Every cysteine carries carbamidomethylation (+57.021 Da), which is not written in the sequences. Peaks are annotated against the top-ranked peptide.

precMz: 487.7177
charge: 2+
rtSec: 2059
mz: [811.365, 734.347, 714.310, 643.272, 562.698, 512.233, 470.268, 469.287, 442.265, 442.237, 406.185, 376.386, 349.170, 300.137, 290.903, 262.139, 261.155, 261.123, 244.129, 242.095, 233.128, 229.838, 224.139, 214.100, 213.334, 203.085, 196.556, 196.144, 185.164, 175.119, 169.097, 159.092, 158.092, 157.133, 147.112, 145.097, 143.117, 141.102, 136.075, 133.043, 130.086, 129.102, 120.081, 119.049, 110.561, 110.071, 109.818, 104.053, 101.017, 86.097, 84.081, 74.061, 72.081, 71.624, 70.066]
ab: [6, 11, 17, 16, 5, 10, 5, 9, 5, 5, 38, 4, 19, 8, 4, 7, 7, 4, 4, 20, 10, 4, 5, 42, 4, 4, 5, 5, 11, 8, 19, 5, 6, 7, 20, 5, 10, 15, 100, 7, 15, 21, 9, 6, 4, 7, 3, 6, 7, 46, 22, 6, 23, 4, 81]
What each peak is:
- Imm-P, 70.066
- Imm-K-NH3, 84.081
- Imm-M, 104.053
- y1-H2O, 129.102
- y1-NH3, 130.086
- Imm-Y, 136.075
- internal PA-CO, 141.102
- y1, 147.112
- internal PA, 169.097
- internal AM, 203.085
- a2, 233.128
- y2-H2O, 244.129
- b2, 261.123
- y2, 262.139
- internal PAM, 300.137
- y3, 349.170
- y7++, 406.185
- y4, 512.233
- y5, 643.272
- y6, 714.310
- y7, 811.365
Top hit: YPAMYSDK
Reliability: secure
Molecular formula: C44H63N9O14S; Theoretical neutral mass: 973.4215 Da; Error: -0.7 ppm; Cleavages seen: 7 of 7; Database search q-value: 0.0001; From protein: Glutathione S-transferase 3, mitochondrial (mgst3b, A0A671WL80); Protein positions: 43-50

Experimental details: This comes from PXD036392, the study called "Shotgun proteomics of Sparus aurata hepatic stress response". Source organism: Sparus aurata. Sample conditions: material: liver; trial: overcrowding; time: 54 days. For digestion, trypsin was used. Analysis was carried out on Q Exactive.